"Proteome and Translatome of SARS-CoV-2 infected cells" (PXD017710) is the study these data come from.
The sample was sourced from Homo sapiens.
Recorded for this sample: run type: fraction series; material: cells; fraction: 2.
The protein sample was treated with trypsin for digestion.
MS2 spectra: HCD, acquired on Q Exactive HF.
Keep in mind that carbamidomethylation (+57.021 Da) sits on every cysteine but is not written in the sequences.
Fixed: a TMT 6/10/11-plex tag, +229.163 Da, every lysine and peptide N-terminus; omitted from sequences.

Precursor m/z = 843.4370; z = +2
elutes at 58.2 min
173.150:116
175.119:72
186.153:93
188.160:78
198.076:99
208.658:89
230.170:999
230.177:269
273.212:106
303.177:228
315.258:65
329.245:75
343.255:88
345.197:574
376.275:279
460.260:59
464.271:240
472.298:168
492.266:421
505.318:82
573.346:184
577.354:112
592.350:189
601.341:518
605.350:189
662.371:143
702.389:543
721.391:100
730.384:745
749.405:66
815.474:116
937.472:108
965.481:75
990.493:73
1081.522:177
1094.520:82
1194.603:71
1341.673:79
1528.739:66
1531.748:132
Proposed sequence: DFLGSSEESEK
Confidence: 0.99
Other candidates: none close
PTMs: only the fixed ones
Molecular formula: C67[13C]8H118N14[15N]2O27
Monoisotopic mass: 1684.8561 Da
Error: +2.0 ppm
Explained intensity: 50%
Bond coverage: 9 of 10
From protein: Lethal(2) giant larvae protein homolog 1 (LLGL1, Q15334)
Location: 1036-1046
Taxon: Homo sapiens
Precursor neutral mass: 1684.859 Da
Order taken from the database: S6-E7
Annotation: y1 at 376.275; y2 at 505.318; y3 at 592.350; y4 at 721.391; y6 at 937.472; y8 at 1081.522; y9 at 1194.603; y10 at 1341.673; b1 at 345.197; b2 at 492.266; b3 at 605.350; b4 at 662.371; b5 at 749.405; b7 at 965.481; b8 at 1094.520; a2 at 464.271; a3 at 577.354; tag ion at 230.170